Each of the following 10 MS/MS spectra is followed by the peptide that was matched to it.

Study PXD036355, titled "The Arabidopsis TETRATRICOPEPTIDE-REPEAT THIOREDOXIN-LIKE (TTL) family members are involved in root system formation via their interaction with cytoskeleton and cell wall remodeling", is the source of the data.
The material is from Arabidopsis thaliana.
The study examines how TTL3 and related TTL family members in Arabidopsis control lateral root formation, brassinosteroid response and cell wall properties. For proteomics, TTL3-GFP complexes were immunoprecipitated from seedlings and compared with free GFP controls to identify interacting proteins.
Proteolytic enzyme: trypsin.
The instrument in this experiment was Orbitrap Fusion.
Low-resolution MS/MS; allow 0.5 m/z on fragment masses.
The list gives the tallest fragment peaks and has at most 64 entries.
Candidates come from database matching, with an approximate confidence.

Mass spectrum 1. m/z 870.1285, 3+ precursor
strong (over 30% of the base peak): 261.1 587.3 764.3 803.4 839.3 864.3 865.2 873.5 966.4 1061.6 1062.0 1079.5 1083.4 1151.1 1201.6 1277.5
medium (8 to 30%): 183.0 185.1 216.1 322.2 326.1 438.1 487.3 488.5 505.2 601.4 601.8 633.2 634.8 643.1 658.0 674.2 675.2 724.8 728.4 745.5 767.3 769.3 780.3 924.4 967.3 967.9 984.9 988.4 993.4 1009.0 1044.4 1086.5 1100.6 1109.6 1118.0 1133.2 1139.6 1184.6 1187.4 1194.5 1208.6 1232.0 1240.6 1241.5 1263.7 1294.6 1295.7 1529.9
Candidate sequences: {"KSEEISEYLSQITNLKEEIINK": "high"}
Measured neutral mass: 2607.364 Da; Order taken from the database: E3-I5, S10-Q11, N14-L15, N21-K22
Fragment matches: {"216.1": "b2+", "261.1": "y2+", "487.3": "y4+", "587.3": "b5+", "601.4": "y10++", "658.0": "y11++", "674.2": "b6+", "728.4": "y6-NH3+", "745.5": "y6+", "803.4": "b7+", "864.3": "p-H2O+++", "873.5": "y7+", "966.4": "b8+", "967.3": "b8+ M+1", "967.9": "y16++", "1061.6": "b18++", "1079.5": "b9+", "1100.6": "y9+", "1118.0": "b19++", "1184.6": "y10-NH3+", "1201.6": "y10+", "1240.6": "y21++", "1294.6": "b11+", "1295.7": "b11+ M+1", "1529.9": "y13+"}

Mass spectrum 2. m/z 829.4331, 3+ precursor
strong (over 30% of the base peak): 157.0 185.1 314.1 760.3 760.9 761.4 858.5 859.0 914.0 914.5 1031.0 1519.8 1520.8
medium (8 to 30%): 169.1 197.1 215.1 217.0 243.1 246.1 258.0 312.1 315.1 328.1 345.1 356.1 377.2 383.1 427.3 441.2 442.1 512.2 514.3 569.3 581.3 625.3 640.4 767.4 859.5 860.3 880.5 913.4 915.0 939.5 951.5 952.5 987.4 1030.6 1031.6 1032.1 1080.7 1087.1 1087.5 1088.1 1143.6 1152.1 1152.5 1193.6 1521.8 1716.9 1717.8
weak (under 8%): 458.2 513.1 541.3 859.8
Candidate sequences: {"ALELSEQPVPDDLKALADGFMVK": "high"}
Measured neutral mass: 2485.277 Da; Order taken from the database: A1-L2, E6-Q7, P8-V9, P10-K14, A17-D18, G19-F20, V22-K23
Fragment matches: {"157.0": "a2+", "185.1": "b2+", "246.1": "y2+", "314.1": "b3+", "377.2": "y3+", "427.3": "b4+", "514.3": "b5+", "581.3": "y5+", "625.3": "b6-H2O+", "760.9": "y14++", "767.4": "y7+", "858.5": "y16++", "880.5": "y8+", "913.4": "y17-H2O++", "939.5": "a9+", "951.5": "y9+", "952.5": "y9+ M+1", "987.4": "y18++", "1030.6": "y19++", "1087.1": "y20++", "1519.8": "y14+", "1520.8": "y14+ M+1"}

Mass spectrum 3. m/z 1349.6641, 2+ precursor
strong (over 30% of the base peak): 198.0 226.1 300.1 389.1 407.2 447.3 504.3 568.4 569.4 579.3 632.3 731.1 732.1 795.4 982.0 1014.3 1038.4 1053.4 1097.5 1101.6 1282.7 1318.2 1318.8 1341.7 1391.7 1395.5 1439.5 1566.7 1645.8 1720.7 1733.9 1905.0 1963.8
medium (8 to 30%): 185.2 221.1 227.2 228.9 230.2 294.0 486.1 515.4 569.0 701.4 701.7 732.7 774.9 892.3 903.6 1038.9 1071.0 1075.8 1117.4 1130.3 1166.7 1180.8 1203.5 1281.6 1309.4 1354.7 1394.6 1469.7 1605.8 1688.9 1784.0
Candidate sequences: {"ALDFILGWHLDTTTFGDYPQIM(ox)K": "high"}
Measured neutral mass: 2697.314 Da; Order taken from the database: A1-L2, I5-H9, T12-D17, P19-Q20, M22-K23
Fragment matches: {"185.2": "b2+", "294.0": "y2+", "300.1": "b3+", "389.1": "y3-H2O+", "407.2": "y3+", "447.3": "b4+", "632.3": "y5+", "795.4": "y6+", "892.3": "y15++ or y7-H2O+", "1053.4": "b9+", "1097.5": "y9-NH3+", "1166.7": "b10+", "1203.5": "b21++", "1281.6": "b11+", "1354.7": "a12+", "1645.8": "y14+"}

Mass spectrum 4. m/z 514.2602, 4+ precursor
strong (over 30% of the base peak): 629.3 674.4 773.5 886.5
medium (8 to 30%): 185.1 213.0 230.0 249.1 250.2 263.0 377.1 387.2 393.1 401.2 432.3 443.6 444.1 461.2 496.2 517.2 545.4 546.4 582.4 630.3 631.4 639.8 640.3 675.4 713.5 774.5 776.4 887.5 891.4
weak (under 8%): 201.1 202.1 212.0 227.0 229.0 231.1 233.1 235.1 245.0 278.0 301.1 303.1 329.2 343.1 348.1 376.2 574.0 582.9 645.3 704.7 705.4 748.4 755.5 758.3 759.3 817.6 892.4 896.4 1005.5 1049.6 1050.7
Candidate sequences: {"DREDLFDNYIVELERK": "high"}
Measured neutral mass: 2053.012 Da; Order taken from the database: D1-E3, D4-L5, R15-K16
Fragment matches: {"201.1": "b3++", "303.1": "y2+", "387.2": "y6++", "401.2": "b3+", "432.3": "y3+", "545.4": "y4+", "582.4": "y9++", "629.3": "b5+", "630.3": "b5+ M+1", "639.8": "y10++", "674.4": "y5+", "675.4": "y5+ M+1", "713.5": "y11++", "748.4": "a6+", "758.3": "b6-H2O+", "773.5": "y6+", "774.5": "y6+ M+1", "776.4": "b6+", "886.5": "y7+", "887.5": "y7+ M+1", "891.4": "b7+", "892.4": "b7+ M+1", "1005.5": "b8+", "1049.6": "y8+", "1050.7": "y8+ M+1"}

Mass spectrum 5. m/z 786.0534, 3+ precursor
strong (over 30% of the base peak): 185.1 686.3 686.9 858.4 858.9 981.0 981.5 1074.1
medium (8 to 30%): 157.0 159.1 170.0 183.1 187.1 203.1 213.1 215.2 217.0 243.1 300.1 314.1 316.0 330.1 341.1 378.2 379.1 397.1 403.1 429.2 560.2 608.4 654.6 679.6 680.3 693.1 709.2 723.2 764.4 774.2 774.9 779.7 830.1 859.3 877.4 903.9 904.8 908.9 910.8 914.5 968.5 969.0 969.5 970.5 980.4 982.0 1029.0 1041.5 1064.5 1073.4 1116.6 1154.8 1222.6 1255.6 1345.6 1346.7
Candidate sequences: {"(pyro)-QTSPPFGLEAGTAFELKEEGHK": "fairly high"}
Measured neutral mass: 2355.138 Da; Order taken from the database: Q1-T2, P5-F6, L8-A10, G11-A13, E15-E19, G20-K22
Fragment matches: {"185.1": "a2+", "213.1": "b2+", "300.1": "b3+", "341.1": "y3+", "397.1": "b4+", "680.3": "b7-H2O+", "686.3": "y19+++", "830.1": "y15++", "858.4": "y16++", "969.5": "y8+", "970.5": "y8+ M+1", "980.4": "y18++", "1029.0": "y19++", "1116.6": "y9+", "1222.6": "b13-H2O+", "1345.6": "y12+", "1346.7": "y12+ M+1"}

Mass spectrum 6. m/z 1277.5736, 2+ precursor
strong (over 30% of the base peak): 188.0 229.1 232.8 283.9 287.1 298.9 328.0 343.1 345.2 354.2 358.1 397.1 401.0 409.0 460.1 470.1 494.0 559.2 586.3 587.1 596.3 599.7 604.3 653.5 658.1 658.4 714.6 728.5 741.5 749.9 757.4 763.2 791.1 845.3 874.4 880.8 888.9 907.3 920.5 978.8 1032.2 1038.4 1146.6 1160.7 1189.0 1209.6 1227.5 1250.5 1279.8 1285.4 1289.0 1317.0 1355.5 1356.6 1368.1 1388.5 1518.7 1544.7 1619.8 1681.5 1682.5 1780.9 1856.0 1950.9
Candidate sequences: {"FGGNEVVAVYYPEDKFEQGDYGA": "fairly high"}
Measured neutral mass: 2553.133 Da; Order taken from the database: F1-V6, V7-A8, P12-A23
Fragment matches: {"358.1": "b4-H2O+", "586.3": "b6-H2O+", "604.3": "b6+", "757.4": "b8-NH3+", "1355.5": "y12+", "1356.6": "y12+ M+1", "1518.7": "y13+", "1681.5": "y14+", "1682.5": "y14+ M+1", "1780.9": "y15+", "1950.9": "y17+"}

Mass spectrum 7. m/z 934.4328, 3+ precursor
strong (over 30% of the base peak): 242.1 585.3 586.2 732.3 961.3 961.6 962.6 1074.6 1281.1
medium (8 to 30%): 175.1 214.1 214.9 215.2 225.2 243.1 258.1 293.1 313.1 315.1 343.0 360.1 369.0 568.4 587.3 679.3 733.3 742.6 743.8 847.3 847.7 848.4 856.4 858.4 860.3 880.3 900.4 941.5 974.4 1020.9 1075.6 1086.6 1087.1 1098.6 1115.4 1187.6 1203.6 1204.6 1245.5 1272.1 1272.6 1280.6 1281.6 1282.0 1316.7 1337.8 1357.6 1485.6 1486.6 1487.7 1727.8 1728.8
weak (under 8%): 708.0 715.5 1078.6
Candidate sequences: {"IQADAMPEHYEAELEINDFPQNAR": "high"}
Measured neutral mass: 2800.277 Da; Order taken from the database: I1-Q2, A5-M6, P7-E8, H9-A12, P20-Q21, N22-A23
Fragment matches: {"175.1": "y1+", "214.1": "a2+", "242.1": "b2+", "293.1": "y5++", "313.1": "b3+", "360.1": "y3+", "585.3": "y5+", "586.2": "y5+ M+1", "679.3": "b12++", "732.3": "y6+", "733.3": "y6+ M+1", "743.8": "b13++", "847.3": "y7+", "856.4": "b8+", "961.3": "y8+", "1074.6": "y9+", "1075.6": "y9+ M+1", "1086.6": "y18++", "1187.6": "y20++", "1203.6": "y10+", "1204.6": "y10+ M+1", "1245.5": "y21++", "1280.6": "y22++", "1316.7": "y11+", "1485.6": "b13+", "1727.8": "b15+", "1728.8": "b15+ M+1"}

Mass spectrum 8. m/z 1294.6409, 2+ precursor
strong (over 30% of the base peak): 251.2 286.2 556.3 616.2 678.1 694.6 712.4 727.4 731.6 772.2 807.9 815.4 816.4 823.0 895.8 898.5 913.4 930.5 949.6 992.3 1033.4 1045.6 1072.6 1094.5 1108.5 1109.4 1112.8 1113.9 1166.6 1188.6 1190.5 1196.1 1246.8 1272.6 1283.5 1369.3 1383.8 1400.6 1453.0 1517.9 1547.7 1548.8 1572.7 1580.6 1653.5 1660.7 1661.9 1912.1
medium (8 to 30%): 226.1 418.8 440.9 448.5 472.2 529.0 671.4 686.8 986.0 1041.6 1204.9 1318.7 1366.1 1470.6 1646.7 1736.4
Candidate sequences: {"AQEMFAHLLFGADTNVVQPMNVR": "fairly high"}
Measured neutral mass: 2587.267 Da; Order taken from the database: A1-A6, G11-A12, D13-N15, V16-Q18, P19-R23
Fragment matches: {"616.2": "y5+", "678.1": "b6+", "815.4": "b7+", "1041.6": "b9+", "1188.6": "b10+", "1272.6": "y11+", "1400.6": "y13+", "1547.7": "y14+", "1646.7": "b15+", "1660.7": "y15+"}

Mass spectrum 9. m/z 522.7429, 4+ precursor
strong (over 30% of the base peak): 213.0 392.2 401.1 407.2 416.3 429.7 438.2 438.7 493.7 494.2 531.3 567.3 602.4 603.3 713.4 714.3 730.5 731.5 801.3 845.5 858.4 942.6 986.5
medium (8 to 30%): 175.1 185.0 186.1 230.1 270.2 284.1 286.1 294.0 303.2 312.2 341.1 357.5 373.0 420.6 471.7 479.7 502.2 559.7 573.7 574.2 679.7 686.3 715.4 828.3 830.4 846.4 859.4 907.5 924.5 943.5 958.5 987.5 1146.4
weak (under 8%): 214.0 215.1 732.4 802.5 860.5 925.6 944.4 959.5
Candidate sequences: {"RHIC(cam)FSGQC(cam)PDQADLQR": "high"}
Measured neutral mass: 2086.942 Da; Order taken from the database: R1-I3
Fragment matches: {"175.1": "y1+", "284.1": "b4++", "286.1": "y2-NH3+", "303.2": "y2+", "401.1": "b6++", "407.2": "b3+", "416.3": "y3+", "429.7": "b7++", "471.7": "y8++", "493.7": "b8++", "531.3": "y4+", "567.3": "b4+", "573.7": "b9++", "602.4": "y5+", "603.3": "y5+ M+1", "679.7": "b11++", "714.3": "b5+", "715.4": "b5+ M+1", "730.5": "y6+", "731.5": "y6+ M+1", "801.3": "b6+", "802.5": "b6+ M+1", "830.4": "a7+", "845.5": "y7+", "846.4": "y7+ M+1", "858.4": "b7+", "859.4": "b7+ M+1", "942.6": "y8+", "943.5": "y8+ M+1", "986.5": "b8+", "987.5": "b8+ M+1", "1146.4": "b9+"}

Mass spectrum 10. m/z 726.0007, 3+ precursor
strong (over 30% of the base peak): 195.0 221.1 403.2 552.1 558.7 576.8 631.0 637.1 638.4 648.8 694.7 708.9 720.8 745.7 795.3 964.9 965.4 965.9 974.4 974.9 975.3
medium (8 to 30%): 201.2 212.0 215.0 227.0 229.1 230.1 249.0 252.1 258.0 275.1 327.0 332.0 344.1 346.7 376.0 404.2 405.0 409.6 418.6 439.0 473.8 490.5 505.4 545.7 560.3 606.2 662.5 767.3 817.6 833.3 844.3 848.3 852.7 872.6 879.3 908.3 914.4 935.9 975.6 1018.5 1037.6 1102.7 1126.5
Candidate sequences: {"NNDEDVVDEKEKLEDEQK": "high"}
Measured neutral mass: 2174.980 Da; Order taken from the database: V7-K10, E11-E16, Q17-K18
Fragment matches: {"201.2": "a2+", "212.0": "b2-NH3+", "229.1": "b2+", "275.1": "y2+", "344.1": "b3+", "745.7": "y12++", "795.3": "y13++", "852.7": "y14++", "974.4": "y16++", "1018.5": "y8+"}